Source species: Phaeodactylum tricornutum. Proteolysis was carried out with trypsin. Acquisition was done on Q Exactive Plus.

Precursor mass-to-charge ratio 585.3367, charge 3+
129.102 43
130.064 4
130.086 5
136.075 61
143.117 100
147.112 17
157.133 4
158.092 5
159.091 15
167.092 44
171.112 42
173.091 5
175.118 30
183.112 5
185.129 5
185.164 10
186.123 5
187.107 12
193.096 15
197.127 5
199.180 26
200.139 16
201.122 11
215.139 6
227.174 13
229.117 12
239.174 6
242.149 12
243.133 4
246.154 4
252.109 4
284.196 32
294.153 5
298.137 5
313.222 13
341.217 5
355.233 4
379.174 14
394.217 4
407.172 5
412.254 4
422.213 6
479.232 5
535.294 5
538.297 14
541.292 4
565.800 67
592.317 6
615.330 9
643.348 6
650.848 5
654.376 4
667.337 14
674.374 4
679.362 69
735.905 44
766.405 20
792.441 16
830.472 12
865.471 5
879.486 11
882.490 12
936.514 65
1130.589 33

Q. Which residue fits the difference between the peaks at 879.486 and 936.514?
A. The interval measures 57.028 and matches glycine (G), residue mass 57.021.

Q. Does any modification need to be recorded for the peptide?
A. Yes. Mods: carbamidomethylation on H8.

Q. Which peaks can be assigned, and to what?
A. 175.118: y1 +R | 538.297: y4 +SLY | 667.337: y5 +E | 766.405: y6 +V | 879.486: y7 +I | 936.514: y8 +G | 1130.589: y9 +H(cam) | 565.800: y9++ | 615.330: y10++ +V | 650.848: y11++ +A | 679.362: y12++ +G | 735.905: y13++ +L | 792.441: y14++ +L | 171.112: b2 +GI | 284.196: b3 +L | 158.092: y1-NH3 | 143.117: a2 | 183.112: internal SL-H2O | 199.180: internal IL-CO | 201.122: internal SL | 227.174: internal IL | 229.117: internal VE | 242.149: internal LGA | 252.109: internal H(cam)G | 294.153: internal VH(cam) | 341.217: internal LGAV | 355.233: internal LLGA | 422.213: internal GAVH(cam) | 136.075: Y immonium

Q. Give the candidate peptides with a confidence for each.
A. GILLGAVH(cam)GIVESLYR (confidence 90%)

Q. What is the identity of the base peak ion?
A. m/z 143.117 represents a2, namely the first 2 residues (GI), charge 1+, minus CO.

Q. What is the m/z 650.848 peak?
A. The peak at m/z 650.848 is assigned to y11++, which represents the last 11 residues (AVHGIVESLYR), charge 2+.

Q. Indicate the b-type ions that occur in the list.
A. b2 and b3.

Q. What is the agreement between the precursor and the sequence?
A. The mass error is -0.2 ppm, as the calculated m/z is 585.3368.